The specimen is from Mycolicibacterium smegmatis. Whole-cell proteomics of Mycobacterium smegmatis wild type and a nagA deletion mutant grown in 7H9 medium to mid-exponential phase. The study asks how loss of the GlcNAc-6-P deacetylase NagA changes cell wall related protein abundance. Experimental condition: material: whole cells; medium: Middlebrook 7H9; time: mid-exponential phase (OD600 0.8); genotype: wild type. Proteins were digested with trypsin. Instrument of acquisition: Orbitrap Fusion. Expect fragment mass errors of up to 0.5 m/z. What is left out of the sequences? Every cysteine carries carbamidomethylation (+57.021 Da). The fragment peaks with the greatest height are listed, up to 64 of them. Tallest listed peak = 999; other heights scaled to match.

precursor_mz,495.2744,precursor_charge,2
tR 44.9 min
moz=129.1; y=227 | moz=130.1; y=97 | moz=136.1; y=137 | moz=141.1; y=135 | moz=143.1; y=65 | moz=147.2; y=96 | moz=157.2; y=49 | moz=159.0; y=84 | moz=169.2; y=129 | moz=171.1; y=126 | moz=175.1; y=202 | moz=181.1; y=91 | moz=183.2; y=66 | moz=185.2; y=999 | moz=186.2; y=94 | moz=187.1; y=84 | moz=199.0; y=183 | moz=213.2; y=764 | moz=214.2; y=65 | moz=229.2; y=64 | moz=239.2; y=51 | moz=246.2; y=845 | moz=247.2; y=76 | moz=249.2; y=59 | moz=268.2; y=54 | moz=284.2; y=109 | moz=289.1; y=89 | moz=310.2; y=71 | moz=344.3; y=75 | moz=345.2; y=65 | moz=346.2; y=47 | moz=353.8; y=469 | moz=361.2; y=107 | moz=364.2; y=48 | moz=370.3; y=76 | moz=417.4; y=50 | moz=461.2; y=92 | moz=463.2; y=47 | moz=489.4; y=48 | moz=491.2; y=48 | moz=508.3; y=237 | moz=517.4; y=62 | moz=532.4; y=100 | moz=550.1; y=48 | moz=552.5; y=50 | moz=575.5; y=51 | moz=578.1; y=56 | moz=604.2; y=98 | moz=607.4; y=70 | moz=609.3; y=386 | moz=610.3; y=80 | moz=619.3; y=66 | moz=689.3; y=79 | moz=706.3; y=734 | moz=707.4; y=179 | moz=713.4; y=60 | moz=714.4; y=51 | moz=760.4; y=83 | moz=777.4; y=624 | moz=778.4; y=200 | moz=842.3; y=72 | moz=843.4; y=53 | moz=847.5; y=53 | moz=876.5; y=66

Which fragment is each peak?
- y_1 +R, 175.1
- y_2 +A, 246.2
- y_3 +D, 361.2
- y_4 +F, 508.3
- y_5 +T, 609.3
- y_6 +P, 706.3
- y_6^2+, 353.8
- y_7 +A, 777.4
- y_8 +V, 876.5
- b_2 +LV, 213.2
- b_3 +A, 284.2
- y_1-18, 157.2
- y_2-17, 229.2
- y_3-17, 344.3
- y_4-17, 491.2
- y_6-17, 689.3
- y_7-17, 760.4
- a_2, 185.2
- y_5 iso1, 610.3
- y_6 iso1, 707.4
- y_7 iso1, 778.4

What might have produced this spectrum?
LVAPTFDAR
Probability correct: 99%

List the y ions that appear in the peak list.
y1, y2, y3, y4, y5, y6, y7 and y8.

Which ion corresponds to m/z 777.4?
m/z 777.4, ion y_7, the last 7 residues (APTFDAR), charge 1+.